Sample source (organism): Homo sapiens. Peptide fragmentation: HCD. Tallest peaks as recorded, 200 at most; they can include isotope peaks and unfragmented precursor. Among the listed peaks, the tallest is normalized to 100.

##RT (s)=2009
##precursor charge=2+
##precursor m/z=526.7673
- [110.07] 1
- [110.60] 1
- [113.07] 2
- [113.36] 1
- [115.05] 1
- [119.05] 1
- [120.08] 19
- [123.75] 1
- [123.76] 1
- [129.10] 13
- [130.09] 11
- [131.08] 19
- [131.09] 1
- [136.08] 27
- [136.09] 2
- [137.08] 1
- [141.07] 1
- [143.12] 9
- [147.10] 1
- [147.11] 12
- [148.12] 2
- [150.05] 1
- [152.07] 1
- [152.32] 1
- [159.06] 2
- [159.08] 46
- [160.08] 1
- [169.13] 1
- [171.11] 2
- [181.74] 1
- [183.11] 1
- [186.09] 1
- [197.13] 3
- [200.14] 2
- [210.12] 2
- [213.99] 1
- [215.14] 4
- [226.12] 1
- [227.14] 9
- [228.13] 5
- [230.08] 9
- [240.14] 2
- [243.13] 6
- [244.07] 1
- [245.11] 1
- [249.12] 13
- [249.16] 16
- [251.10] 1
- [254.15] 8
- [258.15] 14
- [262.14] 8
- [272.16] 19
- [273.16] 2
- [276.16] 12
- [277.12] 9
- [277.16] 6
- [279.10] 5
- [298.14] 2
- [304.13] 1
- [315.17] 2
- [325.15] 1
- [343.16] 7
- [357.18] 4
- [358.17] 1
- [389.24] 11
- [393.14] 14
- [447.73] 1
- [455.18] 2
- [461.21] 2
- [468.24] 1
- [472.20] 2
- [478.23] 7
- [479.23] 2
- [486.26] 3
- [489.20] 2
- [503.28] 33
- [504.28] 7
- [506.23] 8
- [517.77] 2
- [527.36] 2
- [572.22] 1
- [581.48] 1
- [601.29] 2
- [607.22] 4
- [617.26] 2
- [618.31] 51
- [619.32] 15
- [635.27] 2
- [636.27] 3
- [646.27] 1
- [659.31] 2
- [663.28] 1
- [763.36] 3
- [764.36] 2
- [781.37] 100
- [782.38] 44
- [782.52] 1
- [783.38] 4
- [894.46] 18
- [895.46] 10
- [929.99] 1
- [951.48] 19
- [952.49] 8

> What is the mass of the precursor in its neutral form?
The calculation (m/z − 1.00728) × 2 returns 1051.520 Da.

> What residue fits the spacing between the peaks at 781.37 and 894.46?
Gap 113.09: leucine or isoleucine (L/I), residue mass 113.08.

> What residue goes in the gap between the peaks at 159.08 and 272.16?
Taking the difference yields 113.08, in agreement with leucine or isoleucine (L/I), residue mass 113.08.

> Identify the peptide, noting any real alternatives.
TGLYDNLEK
Match confidence: near certain, 99%
Lower-ranked matches: n/a

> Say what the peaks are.
y1	147.11
y2	276.16
y3	389.24
y4	503.28
y5	618.31
y6	781.37
y7	894.46
y7++	447.73
y8	951.48
b2	159.08
b3	272.16
y1-H2O	129.10
y1-NH3	130.09
y2-H2O	258.15
y4-NH3	486.26
y5-NH3	601.29
y6-H2O	763.36
b2-H2O	141.07
b3-H2O	254.15
a2	131.08
p-H2O++	517.77
GL-CO internal	143.12
GL internal	171.11
NL-CO internal	200.14
LE-CO internal	215.14
NL internal	228.13
DN internal	230.08
LE internal	243.13
LY-CO internal	249.16
YD-CO internal	251.10
LY internal	277.16
YD internal	279.10
DNL internal	343.16
NLE internal	357.18
YDN internal	393.14
DNLE internal	472.20
Y immonium	136.08
y1-NH3 isotope	131.09
Y immonium isotope	137.08
y1 isotope	148.12
b2 isotope	160.08
b3 isotope	273.16
y4 isotope	504.28
y5 isotope	619.32
y6-H2O isotope	764.36
y6 isotope	782.38
y6 2nd isotope	783.38
y7 isotope	895.46
y8 isotope	952.49

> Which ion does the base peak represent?
The ion at m/z 781.37 is y6, corresponding to the last 6 residues (YDNLEK), charge 1+.

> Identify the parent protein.
NAD-dependent protein deacetylase sirtuin-2 (SIRT2, Q8IXJ6), residues 101 to 109.

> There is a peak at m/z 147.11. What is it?
That's y1 at m/z 147.11, in other words the last residue (K), charge 1+.

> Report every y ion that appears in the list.
y1, y2, y3, y4, y5, y6, y7 and y8.